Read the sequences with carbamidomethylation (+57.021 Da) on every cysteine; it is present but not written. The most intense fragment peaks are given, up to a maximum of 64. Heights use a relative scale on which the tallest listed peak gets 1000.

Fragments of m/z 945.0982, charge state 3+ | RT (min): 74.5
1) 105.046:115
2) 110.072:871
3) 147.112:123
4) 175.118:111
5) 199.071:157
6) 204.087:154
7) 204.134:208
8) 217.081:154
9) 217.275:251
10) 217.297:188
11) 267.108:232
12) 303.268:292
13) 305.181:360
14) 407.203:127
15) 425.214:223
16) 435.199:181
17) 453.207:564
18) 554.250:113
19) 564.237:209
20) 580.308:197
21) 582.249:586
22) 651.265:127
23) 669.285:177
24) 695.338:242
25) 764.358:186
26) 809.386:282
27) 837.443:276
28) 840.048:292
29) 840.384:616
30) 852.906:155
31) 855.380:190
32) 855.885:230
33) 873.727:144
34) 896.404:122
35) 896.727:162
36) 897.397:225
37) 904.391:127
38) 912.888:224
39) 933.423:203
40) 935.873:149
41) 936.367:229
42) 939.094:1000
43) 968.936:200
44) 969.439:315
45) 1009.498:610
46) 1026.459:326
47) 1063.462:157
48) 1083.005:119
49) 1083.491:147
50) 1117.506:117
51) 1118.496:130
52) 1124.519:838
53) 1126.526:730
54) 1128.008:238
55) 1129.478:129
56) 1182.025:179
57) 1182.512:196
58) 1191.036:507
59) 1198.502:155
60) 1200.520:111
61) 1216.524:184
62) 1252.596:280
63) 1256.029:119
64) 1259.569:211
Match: ESVHESIDTMSPMHKN[Deamidated]GDKEFQTGK (0.99)
Molecular formula: C118H185N33O44S2
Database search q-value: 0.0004
Protein's organism: Homo sapiens
Measured neutral mass: 2832.273 Da
Residues whose order the peaks leave open: E1-S2, T9-M10, P12-M13, H14-K15, G17-D18, K19-E20, F21-Q22
Annotated peaks: 110.07: H immonium | 147.11: y1 | 199.07: b2-H2O | 204.13: y2 | 217.08: b2 | 267.11: HE internal | 305.18: y3 | 425.21: a4 | 435.20: b4-H2O | 453.21: b4 | 554.25: y10-NH3++ | 564.24: b5-H2O | 580.31: y5 | 582.25: b5 | 651.27: b6-H2O | 669.29: b6 | 695.34: y12++ | 764.36: b7-H2O | 809.39: y14++ | 837.44: y7 | 840.05: y22+++ | 840.38: y22+++ iso1 | 852.91: y15++ | 855.38: b15++ | 855.89: b15++ iso1 | 897.40: b8 | 904.39: b16-NH3++ | 912.89: b16++ | 939.09: p-H2O+++ | 968.94: y17++ | 969.44: y17++ iso1 | 1009.50: y9 | 1026.46: y18++ | 1083.01: y19++ | 1117.51: y20-H2O++ | 1118.50: b20-H2O++ | 1124.52: y10 | 1126.53: y20++ | 1129.48: b10 | 1182.03: y21-H2O++ | 1182.51: y21-NH3++ | 1191.04: y21++ | 1198.50: b11-H2O | 1216.52: b11 | 1256.03: b22-H2O++ | 1259.57: y22++

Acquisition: Organism: Homo sapiens. The sample was digested using trypsin. These are HCD spectra acquired on Q Exactive HF.